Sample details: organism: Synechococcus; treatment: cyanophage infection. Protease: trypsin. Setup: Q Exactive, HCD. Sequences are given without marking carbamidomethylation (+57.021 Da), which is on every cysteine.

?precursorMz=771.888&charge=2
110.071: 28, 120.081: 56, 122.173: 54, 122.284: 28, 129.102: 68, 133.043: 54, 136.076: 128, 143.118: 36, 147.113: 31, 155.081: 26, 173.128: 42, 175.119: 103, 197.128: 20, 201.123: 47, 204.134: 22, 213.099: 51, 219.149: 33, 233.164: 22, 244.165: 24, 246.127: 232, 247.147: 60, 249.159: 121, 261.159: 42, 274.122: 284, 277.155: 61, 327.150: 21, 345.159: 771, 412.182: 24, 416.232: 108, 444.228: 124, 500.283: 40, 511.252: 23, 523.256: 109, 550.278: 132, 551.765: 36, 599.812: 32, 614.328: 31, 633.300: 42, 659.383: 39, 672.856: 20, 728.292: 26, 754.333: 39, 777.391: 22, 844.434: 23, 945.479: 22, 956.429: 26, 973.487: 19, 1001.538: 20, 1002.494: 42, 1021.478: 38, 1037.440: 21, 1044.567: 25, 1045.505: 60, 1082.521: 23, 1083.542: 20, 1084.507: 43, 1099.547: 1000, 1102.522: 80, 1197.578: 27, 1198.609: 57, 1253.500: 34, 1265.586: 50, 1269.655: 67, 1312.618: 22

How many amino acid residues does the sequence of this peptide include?
15 residues in total.

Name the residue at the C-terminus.
Arginine, written R.

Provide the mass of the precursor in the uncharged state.
1541.761 Da = 2 × (m/z − 1.00728).

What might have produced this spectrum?
CIAVPGGNDALSNVR
Reliability: almost certain, 99%
Next best: n/a

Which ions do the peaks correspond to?
175.119 → y1 +R
659.383 → y6
945.479 → y9 +GND
1002.494 → y10 +G
1099.547 → y11 +P
550.278 → y11(2+)
1198.609 → y12 +V
599.812 → y12(2+)
1269.655 → y13 +A
274.122 → b2 +CI
345.159 → b3 +A
444.228 → b4 +V
1082.521 → y11-NH3
327.150 → b3-H2O
133.043 → a1
246.127 → a2
416.232 → a4
155.081 → int(PG)
173.128 → int(LS-CO)
197.128 → int(VP)
201.123 → int(LS)

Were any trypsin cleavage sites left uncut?
Missed sites: 0.

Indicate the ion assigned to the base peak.
That peak, m/z 1099.547, is y11: the last 11 residues (PGGNDALSNVR), charge 1+.

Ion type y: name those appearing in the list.
y1, y6, y9, y10, y11, y12 and y13.

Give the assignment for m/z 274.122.
The ion b2 accounts for m/z 274.122: the first 2 residues (CI), charge 1+.